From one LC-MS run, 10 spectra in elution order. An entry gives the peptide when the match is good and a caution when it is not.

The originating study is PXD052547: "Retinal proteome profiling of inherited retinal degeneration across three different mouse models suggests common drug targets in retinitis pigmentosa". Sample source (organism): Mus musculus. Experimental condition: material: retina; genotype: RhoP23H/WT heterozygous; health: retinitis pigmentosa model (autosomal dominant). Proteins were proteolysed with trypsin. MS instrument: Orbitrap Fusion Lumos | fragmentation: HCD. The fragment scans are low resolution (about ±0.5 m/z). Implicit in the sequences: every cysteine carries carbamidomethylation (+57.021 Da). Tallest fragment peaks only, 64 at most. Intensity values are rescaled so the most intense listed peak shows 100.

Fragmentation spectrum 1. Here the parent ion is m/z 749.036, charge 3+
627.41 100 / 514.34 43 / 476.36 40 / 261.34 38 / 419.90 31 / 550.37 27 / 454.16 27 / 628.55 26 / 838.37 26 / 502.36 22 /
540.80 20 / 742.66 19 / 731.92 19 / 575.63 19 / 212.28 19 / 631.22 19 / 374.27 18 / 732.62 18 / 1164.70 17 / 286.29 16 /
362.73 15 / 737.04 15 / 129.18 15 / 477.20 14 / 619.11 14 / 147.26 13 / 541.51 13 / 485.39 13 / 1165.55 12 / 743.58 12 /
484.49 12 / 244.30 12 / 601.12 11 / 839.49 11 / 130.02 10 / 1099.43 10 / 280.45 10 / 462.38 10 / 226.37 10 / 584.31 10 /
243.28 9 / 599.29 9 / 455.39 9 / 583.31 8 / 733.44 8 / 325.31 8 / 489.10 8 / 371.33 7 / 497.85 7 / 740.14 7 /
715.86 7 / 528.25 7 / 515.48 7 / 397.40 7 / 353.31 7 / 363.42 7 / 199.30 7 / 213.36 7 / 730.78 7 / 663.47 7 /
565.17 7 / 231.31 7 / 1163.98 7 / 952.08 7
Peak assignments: y1 +K (147.26), y2 +N (261.34), y3 +I (374.27), y4 +Q (502.36), y5 +E (631.22), y6 +T (732.62), y10 (1164.70), b4 (514.34), b5 +L (627.41), b6^2+ +P (362.73), b7 +N (838.37), b7^2+ (419.90), b8^2+ +L (476.36), b9^2+ +E (540.80), b10^2+ +S (584.31), y1-H2O (129.18), y2-H2O (243.28), y4-NH3 (485.39), b11-H2O^2+ (619.11), a3 (371.33), b4 isotope (515.48), b5 isotope (628.55), y6 isotope (733.44), b7 isotope (839.49), y10 isotope (1165.55)
Peptide: IREDLPNLESSEETEQINK picked at isotope +1 (prob. 0.75)

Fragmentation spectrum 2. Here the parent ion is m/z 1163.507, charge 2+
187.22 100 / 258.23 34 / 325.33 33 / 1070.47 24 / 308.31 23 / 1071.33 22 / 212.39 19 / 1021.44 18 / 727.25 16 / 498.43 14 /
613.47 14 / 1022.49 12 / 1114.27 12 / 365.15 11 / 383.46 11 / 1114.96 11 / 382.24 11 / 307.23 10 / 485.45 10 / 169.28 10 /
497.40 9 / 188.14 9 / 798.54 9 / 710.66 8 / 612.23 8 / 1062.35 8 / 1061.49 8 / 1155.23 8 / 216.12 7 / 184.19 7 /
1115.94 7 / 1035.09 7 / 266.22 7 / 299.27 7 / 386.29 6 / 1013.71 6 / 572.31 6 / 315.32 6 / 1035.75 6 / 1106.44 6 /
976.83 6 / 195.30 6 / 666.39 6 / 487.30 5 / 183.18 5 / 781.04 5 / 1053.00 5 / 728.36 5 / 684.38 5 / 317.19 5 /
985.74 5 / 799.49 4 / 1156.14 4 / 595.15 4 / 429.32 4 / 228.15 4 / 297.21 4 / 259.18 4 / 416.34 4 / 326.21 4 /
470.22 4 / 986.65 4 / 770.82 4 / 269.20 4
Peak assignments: y2 +PA (187.22), y3 +A (258.23), y5 +QV (485.45), y6 +S (572.31), b2 +NP (212.39), b3 +L (325.33), b4 +G (382.24), b5 +D (497.40), b6 +D (612.23), b7 +D (727.25), b8 +A (798.54), y2-H2O (169.28), y10-H2O (1013.71), b2-NH3 (195.30), b3-H2O (307.23), b3-NH3 (308.31), b4-NH3 (365.15), a2 (184.19), a3 (297.21), b22-H3PO4^2+ or b21^2+ (1070.47), p-H3PO4^2+ (1114.96), b7 isotope (728.36), b8 isotope (799.49)
Peptide: NPLGDDDASATAS(ph)KTETSQVAPA (prob. 0.30); NPLGDDDASATASKT(ph)ETSQVAPA (prob. 0.25); NPLGDDDASATASKTET(ph)SQVAPA (prob. 0.15); NPLGDDDASATASKTETS(ph)QVAPA (prob. 0.15)
Organism: Mus musculus

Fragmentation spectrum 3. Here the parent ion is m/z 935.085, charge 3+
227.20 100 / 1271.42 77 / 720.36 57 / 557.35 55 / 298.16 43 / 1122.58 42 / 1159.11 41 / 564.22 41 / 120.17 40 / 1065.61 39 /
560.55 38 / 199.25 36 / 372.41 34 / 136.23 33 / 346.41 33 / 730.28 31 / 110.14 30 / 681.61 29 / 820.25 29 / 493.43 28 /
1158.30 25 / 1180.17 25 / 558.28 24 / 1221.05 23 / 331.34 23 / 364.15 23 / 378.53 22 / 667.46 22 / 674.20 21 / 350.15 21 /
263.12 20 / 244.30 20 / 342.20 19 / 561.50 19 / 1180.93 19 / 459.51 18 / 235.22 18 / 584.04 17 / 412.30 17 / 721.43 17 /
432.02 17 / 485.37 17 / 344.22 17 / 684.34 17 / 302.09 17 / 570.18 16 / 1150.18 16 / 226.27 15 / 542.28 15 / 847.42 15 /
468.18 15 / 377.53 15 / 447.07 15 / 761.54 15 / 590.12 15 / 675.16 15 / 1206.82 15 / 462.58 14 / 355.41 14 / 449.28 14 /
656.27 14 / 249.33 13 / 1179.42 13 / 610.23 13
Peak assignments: none made
Peptide: unknown

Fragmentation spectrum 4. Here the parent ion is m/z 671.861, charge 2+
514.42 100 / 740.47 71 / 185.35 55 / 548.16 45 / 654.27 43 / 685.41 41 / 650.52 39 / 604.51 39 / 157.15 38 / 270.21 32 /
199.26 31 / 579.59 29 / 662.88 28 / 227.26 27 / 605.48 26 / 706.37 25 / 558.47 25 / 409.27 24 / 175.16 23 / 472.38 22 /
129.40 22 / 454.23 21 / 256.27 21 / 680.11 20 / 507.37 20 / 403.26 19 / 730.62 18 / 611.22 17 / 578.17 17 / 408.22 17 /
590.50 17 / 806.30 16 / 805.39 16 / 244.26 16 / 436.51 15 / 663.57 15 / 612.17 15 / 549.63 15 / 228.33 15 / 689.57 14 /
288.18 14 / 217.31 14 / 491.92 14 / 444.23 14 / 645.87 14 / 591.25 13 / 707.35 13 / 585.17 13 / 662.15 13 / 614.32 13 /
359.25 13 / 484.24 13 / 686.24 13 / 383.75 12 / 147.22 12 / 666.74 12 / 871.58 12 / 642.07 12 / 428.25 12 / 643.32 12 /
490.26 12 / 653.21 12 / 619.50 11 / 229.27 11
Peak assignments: y1 +R (175.16), y2 +I (288.18), y4 +PE (514.42), y5 +K(carb) (685.41), y6 +W (871.58), y6^2+ (436.51), b2 +AL (185.35), b3 +A (256.27), b5 +SE (472.38), y2-H2O (270.21), a2 or y1-H2O (157.15), p-H2O^2+ (662.88), y5 isotope (686.24)
Peptide: ALASEWK(carb)PEIR (prob. 0.90)
Intensity explained: 29%
Cleavages seen: 7 of 10
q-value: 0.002
Organism: Mus musculus

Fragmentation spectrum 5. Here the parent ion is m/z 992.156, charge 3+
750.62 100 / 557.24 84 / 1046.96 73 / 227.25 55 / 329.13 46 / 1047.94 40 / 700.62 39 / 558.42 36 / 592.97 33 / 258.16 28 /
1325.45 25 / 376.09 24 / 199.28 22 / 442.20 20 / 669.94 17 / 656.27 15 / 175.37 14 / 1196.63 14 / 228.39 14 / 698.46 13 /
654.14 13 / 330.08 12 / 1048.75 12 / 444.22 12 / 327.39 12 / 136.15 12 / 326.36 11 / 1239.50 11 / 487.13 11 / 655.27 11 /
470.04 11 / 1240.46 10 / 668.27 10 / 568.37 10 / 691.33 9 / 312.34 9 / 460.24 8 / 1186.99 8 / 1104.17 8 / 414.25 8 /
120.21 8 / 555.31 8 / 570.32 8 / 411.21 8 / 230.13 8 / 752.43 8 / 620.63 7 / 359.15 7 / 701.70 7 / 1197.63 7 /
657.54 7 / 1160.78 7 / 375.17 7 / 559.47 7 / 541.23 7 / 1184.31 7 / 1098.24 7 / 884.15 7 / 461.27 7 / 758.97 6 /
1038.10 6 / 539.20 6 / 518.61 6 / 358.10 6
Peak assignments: y1 +R (175.37), y3 +TV (375.17), y6 +PEV (700.62), y18^2+ (1046.96), y18^3+ (698.46), y21^2+ +ALD (1196.63), y23^2+ +PC (1325.45), b2 +LL (227.25), b3 +V (326.36), b21^2+ (1186.99), y18-H2O^2+ (1038.10), a2 (199.28), immonium Y (136.15), y6 isotope (701.70)
Peptide: LLVPCALDPPNTN(deam)CYVCASKPEVTVR (prob. 0.40); LLVPCALDPPN(deam)TNCYVCASKPEVTVR (prob. 0.35)

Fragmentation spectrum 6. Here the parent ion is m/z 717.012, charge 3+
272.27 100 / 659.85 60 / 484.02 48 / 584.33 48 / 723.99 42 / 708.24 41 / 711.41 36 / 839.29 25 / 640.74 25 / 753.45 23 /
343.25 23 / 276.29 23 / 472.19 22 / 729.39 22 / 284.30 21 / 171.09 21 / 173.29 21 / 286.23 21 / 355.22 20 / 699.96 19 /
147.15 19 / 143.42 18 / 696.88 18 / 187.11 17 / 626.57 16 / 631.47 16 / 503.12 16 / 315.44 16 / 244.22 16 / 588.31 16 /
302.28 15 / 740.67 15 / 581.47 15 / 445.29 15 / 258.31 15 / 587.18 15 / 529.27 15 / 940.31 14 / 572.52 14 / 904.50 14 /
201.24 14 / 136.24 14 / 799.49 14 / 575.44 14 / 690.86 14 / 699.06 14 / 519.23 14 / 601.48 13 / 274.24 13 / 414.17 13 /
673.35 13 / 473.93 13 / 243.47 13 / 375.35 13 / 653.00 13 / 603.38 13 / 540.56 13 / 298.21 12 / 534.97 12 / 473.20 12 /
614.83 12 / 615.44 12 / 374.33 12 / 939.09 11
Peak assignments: y1 +K (147.15), y2 +E (276.29), y3 +V (375.35), y10^2+ (575.44), y15^2+ (839.29), y17^2+ +AE (939.09), b2 +GD (173.29), b3 +V (272.27), b4 +A (343.25), b5 +E (472.19), b6 +G (529.27), a3 (244.22)
Peptide: GDVAEGDLIEHFSQFGAVEK picked at isotope +1 (prob. 0.65); GDVAEGDLIEHFSQ(deam)FGAVEK (prob. 0.20)
Organism: Mus musculus

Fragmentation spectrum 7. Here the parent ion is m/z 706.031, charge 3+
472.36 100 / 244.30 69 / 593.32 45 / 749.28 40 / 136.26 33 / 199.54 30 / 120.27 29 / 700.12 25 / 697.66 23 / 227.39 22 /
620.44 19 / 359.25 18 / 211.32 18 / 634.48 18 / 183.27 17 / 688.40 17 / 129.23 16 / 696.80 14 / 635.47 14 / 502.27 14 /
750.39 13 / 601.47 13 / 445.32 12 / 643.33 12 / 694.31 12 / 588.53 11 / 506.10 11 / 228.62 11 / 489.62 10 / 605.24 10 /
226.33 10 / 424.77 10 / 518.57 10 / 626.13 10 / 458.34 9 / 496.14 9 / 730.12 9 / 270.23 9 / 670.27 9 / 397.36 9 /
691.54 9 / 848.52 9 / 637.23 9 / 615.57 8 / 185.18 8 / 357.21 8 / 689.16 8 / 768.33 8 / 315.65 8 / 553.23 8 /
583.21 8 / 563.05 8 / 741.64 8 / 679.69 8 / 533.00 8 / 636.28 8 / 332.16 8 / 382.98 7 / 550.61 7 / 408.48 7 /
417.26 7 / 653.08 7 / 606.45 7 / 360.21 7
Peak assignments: y3 +DPK (359.25), y4 +I (472.36), y6 +NY (749.28), y7 +V (848.52), y11^2+ (637.23), b3 +DKI (357.21), b4 +T (458.34), b6 +GQ (643.33), b12^2+ (634.48), y1-H2O (129.23), y2 or b2 (244.30), p-H2O^3+ (700.12), immonium F (120.27), immonium Y (136.26), y6 isotope (750.39)
Peptide: DKITGQSLGYGFVNYIDPK picked at isotope +1 (prob. 0.90)
Intensity explained: 42%
Cleavages seen: 8 of 18

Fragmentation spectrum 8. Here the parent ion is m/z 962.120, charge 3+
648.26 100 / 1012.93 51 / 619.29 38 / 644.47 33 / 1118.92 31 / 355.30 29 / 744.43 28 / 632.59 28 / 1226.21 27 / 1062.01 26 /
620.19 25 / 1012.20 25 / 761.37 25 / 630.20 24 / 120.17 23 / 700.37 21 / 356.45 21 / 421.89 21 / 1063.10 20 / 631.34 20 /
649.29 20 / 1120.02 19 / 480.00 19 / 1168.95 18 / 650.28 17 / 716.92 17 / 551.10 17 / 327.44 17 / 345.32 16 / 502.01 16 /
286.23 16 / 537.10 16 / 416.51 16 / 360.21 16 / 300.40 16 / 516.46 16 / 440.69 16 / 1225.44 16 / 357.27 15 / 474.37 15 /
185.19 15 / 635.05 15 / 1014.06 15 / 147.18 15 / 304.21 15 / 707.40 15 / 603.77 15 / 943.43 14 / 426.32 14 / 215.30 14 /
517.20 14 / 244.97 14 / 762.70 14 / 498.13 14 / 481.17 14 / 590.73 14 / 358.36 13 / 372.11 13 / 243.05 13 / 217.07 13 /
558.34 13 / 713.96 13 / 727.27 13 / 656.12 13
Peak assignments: y1 +K (147.18), y4 +EQF (551.10), y5 +P (648.26), y6 +I (761.37), y16^2+ (1012.93), y17^2+ +V (1062.01), y20^2+ +N(deam)VL (1225.44), b3 +SSE (304.21), y5-H2O (630.20), b13-H2O^2+ (707.40), b19^2+ or y18^2+ (1118.92), immonium F (120.17)
Peptide: SSEMN(deam)VLVPQDDDYREFPIPEQFK (prob. 0.80)

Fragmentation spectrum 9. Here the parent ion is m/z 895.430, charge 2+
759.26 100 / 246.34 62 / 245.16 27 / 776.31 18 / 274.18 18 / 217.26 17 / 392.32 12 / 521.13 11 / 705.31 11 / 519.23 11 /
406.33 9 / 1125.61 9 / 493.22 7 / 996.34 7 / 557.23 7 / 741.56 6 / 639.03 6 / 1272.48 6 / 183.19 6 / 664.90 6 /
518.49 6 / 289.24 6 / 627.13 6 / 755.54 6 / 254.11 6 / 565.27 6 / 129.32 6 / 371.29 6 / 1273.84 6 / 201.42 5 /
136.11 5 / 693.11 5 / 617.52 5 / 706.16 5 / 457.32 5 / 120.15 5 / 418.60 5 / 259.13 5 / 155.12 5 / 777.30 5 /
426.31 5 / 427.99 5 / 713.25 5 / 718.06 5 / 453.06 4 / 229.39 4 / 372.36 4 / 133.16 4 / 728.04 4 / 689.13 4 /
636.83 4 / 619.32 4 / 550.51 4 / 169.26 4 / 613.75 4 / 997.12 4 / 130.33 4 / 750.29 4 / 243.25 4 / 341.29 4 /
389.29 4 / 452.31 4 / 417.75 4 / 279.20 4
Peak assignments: y4 (406.33), y5 +L (519.23), y7 +SV (705.31), y11 (1125.61), y12 +F (1272.48), b2 +CL (274.18), b3 +P (371.29), y2-NH3 (245.16), a2 (246.34), y14^2+ or y8-NH3 (759.26), y8 or b6-H2O (776.31), immonium F (120.15), immonium Y (136.11), y7 isotope (706.16)
Peptide: CLPFFEGYASVLSGSR (prob. 0.99)
Intensity explained: 52%
Cleavages seen: 7 of 15
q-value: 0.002
Organism: Mus musculus

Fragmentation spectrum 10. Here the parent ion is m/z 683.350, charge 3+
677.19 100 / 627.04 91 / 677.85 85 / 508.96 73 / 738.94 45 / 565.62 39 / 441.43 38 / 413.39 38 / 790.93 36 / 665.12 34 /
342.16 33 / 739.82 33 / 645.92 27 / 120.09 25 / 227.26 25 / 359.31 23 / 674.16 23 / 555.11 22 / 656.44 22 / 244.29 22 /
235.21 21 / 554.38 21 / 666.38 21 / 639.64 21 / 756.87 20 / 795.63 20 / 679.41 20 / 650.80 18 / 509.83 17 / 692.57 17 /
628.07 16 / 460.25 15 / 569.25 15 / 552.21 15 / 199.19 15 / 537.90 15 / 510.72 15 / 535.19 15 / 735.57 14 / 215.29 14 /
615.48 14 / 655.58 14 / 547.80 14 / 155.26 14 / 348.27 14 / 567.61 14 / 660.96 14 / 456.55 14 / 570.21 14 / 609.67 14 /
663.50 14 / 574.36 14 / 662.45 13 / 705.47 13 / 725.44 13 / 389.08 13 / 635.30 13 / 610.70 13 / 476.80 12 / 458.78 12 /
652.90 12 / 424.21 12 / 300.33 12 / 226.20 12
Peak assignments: y8^2+ (508.96), y9^2+ +L (565.62), y12^2+ +ISF (738.94), y13^2+ +L (795.63), b13^2+ (725.44), b6-H2O (666.38), p-H2O^3+ (677.19), immonium F (120.09)
Peptide: QDDVLISFLPLAHM(ox)FER picked at isotope +1 (prob. 0.98)
Intensity explained: 22%
Cleavages seen: 5 of 16
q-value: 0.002
Organism: Mus musculus